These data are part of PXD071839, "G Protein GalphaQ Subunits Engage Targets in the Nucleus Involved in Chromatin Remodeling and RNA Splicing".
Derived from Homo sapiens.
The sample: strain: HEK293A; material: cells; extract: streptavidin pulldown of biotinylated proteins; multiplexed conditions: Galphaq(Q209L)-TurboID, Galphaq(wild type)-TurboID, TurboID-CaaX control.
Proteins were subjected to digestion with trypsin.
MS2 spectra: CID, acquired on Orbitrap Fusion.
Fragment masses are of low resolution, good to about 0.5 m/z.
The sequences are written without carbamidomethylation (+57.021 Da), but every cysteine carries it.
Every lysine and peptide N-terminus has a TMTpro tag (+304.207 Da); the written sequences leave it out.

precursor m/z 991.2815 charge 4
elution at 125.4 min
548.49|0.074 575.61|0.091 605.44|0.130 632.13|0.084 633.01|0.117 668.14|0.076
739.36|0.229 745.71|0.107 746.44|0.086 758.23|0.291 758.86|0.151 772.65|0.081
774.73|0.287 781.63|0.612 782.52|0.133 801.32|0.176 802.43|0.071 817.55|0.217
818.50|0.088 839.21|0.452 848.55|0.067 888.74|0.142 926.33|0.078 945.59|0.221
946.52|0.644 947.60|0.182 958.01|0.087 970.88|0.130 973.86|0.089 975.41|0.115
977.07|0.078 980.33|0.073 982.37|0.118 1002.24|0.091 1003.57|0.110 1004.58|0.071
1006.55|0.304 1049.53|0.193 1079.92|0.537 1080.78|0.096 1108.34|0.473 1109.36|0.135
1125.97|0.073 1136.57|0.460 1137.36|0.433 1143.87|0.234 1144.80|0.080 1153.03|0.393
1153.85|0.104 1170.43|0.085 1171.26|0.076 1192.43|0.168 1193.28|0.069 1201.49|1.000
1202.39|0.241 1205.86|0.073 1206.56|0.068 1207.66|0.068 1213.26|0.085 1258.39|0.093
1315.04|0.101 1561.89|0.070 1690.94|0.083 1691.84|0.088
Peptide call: GDINIEGPSM(ox)NIEGPDLNVEGPEGGLKGPK (confidence 0.99)
Mods: oxidation on M10
Molecular formula: C153[13C]21H284N38[15N]6O57S
Error: +1.1 ppm
Backbone bonds with an ion: 15 of 29
Species: Homo sapiens
Residues the ladder does not order: G1-I5, P8-M10, N11-I12, P15-D16, G21-E23, G24-K27, P29-K30
Ion assignments: 548.49 (y(2)), 605.44 (y(3)), 633.01 (y(7)²⁺), 739.36 (y(16)³⁺), 758.23 (y(17)³⁺), 774.73 (y(10)²⁺), 781.63 (b(12)²⁺), 801.32 (y(18)³⁺), 817.55 (b(5)), 818.50 (b(5) 13C), 839.21 (y(11)²⁺ or y(19)³⁺), 888.74 (y(12)²⁺), 945.59 (y(13)²⁺), 946.52 (b(6)), 947.60 (b(6) 13C), 980.33 (b(16)²⁺), 1002.24 (y(14)²⁺), 1003.57 (b(7)), 1004.58 (b(7) 13C), 1006.55 (y(24)³⁺), 1049.53 (y(25)³⁺), 1108.34 (y(16)²⁺), 1136.57 (y(17)²⁺), 1143.87 (b(19)²⁺), 1201.49 (y(18)²⁺), 1315.04 (y(20)²⁺), 1561.89 (b(12)), 1690.94 (b(13)), 1691.84 (b(13) 13C)